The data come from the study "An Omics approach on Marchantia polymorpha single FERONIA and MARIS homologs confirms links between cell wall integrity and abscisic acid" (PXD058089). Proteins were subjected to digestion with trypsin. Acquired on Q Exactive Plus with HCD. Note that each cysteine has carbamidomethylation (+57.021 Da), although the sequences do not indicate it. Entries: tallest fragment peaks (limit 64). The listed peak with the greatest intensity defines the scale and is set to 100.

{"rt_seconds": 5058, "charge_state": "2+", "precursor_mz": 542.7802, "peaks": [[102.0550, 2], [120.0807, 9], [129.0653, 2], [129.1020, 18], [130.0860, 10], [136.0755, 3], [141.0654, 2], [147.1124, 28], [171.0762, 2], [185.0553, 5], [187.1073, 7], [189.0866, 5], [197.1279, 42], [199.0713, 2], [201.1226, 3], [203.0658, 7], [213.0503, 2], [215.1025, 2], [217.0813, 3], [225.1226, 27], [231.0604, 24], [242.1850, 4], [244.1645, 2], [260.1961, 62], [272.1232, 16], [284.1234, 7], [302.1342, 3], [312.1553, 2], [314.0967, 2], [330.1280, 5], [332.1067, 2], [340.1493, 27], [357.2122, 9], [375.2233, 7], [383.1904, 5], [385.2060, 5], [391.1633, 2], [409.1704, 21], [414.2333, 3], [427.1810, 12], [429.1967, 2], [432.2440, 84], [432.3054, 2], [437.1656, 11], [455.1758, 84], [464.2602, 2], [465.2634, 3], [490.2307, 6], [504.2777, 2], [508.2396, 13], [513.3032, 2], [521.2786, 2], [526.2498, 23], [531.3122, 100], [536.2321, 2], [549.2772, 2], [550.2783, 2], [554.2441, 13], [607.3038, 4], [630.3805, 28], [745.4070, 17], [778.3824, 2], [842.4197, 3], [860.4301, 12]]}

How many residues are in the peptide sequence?
Peptide length = 10 residues.

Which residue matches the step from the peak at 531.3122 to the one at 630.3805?
Difference 99.0683, in line with valine (V) (residue mass 99.0684).

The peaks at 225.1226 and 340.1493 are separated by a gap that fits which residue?
The spacing of 115.0267 matches aspartate (D), whose residue mass is 115.0269.

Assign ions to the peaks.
{"531.3122": "y5", "455.1758": "b4", "432.2440": "y4", "260.1961": "y2", "197.1279": "a2", "147.1124": "y1", "630.3805": "y6", "340.1493": "b3", "225.1226": "b2", "231.0604": "internal DD", "526.2498": "a5", "129.1020": "y1-18", "745.4070": "y7", "272.1232": "internal VGD", "554.2441": "b5", "860.4301": "y8", "427.1810": "a4", "437.1656": "b4-18", "130.0860": "y1-17", "357.2122": "y3-18", "375.2233": "y3", "187.1073": "internal DV-28", "203.0658": "internal DD-28", "385.2060": "internal VGDL", "330.1280": "internal DDV", "242.1850": "y2-18", "842.4197": "y8-18", "414.2333": "y4-18", "513.3032": "y5-18", "312.1553": "a3", "215.1025": "internal DV", "429.1967": "internal DDVV", "536.2321": "b5-18"}

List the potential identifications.
(-17.03)-QLDDVVGDLK (confident)

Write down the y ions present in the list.
y1, y2, y3, y4, y5, y6, y7 and y8.

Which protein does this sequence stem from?
Cyanobacterial aminoacyl-tRNA synthetase CAAD domain-containing protein (AXG93_1200s1470, A0A176WLM6), residues 146 to 155 (not unique: other genes encoding it, 1).